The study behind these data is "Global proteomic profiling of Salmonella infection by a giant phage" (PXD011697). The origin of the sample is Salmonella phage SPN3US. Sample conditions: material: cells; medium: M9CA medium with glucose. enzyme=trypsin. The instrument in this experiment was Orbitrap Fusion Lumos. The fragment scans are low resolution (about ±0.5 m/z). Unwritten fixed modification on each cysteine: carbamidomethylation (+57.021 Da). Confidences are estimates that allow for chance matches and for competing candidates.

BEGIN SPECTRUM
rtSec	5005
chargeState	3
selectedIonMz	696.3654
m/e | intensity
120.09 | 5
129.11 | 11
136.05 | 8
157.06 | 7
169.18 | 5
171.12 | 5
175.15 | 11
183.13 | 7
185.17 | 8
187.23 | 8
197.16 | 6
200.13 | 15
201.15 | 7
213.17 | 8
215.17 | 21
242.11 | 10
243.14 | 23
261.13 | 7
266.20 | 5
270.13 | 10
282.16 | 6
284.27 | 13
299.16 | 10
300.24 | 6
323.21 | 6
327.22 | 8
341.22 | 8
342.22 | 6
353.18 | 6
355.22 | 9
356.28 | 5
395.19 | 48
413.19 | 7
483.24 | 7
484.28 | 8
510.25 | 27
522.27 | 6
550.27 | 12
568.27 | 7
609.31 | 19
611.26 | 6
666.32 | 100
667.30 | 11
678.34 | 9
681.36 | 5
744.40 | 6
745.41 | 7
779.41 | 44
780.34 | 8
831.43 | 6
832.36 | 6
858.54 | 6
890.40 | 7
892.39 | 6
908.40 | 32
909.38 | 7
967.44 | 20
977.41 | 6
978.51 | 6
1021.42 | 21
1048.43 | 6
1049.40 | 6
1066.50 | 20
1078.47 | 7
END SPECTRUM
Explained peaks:
136.05: imm. Y
175.15: y1
185.17: b2
215.17: y2-NH3
242.11: b3
327.22: a4
355.22: b4
395.19: y3
483.24: b5
484.28: b10 2+
510.25: y4
609.31: y5
666.32: y6
667.30: y6 isotope
681.36: b7-NH3
779.41: y7
780.34: y7 isotope
890.40: y8-H2O
892.39: b9-H2O
908.40: y8
909.38: y8 isotope
967.44: b10
978.51: y19-H2O 2+
1021.42: y9
1066.50: b11
Proposed peptide: LAGLQTNPDGVLELGVDYGR [99%]
PTMs: none
Formula: C91H147N25O31
Calculated mass: 2086.0695 Da
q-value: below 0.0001
Stretches of unproven order: L1-A2, T6-G10, Y18-G19